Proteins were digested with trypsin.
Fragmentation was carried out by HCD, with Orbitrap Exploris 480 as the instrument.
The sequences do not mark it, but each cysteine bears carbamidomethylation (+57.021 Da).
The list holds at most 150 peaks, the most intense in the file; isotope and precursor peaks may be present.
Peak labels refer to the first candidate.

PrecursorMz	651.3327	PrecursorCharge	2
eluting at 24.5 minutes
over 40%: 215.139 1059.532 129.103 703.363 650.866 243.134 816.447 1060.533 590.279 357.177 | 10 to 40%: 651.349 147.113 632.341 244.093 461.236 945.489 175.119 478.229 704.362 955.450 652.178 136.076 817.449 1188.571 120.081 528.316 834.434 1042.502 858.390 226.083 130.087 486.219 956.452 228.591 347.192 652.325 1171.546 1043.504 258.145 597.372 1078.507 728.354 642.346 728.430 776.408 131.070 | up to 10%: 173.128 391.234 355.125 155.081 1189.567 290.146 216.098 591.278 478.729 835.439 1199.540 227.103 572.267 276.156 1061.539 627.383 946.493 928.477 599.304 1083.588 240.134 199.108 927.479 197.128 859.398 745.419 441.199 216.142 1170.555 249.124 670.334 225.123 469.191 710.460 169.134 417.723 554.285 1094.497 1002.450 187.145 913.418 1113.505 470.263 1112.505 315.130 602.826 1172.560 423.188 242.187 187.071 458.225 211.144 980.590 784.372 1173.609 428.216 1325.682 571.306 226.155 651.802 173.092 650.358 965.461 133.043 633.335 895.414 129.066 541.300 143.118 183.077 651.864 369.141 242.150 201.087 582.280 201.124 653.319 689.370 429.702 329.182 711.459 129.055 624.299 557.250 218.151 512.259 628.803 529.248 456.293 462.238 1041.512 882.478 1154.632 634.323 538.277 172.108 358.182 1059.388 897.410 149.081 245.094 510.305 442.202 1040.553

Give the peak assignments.
215.139	a2
1059.532	y9
129.103	y1-H2O
703.363	y6
243.134	b2
816.447	y7
1060.533	y9 M+1
590.279	y5
357.177	b3
147.113	y1
244.093	internal EN
461.236	y4
945.489	y8
704.362	y6 M+1
817.449	y7 M+1
1188.571	y10
1042.502	y9-NH3
226.083	internal EN-H2O
130.087	y1-NH3
486.219	b4
347.192	y3
1171.546	y10-NH3
1043.504	y9-NH3 M+1
258.145	y2-H2O
1189.567	y10 M+1
216.098	internal EN-CO
591.278	y5 M+1
572.267	y5-H2O
276.156	y2
1061.539	y9 M+2
946.493	y8 M+1
928.477	y8-H2O M+1
599.304	b5
927.479	y8-H2O
216.142	a2 M+1
1170.555	y10-H2O
225.123	b2-H2O
469.191	b4-NH3
470.263	internal NELL
315.130	internal ENA
458.225	a4
428.216	internal LENA
571.306	a5
173.092	internal AE-CO
183.077	internal AE-H2O
201.087	internal AE
582.280	b5-NH3
329.182	a3
462.238	y4 M+1
358.182	b3 M+1
245.094	internal EN M+1

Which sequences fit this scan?
LENELLENAEK (near certain, 99%)

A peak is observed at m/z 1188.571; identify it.
mz=1188.571; ion=y10; description=the last 10 residues (ENELLENAEK), charge 1+

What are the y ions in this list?
y1, y2, y3, y4, y5, y6, y7, y8, y9 and y10.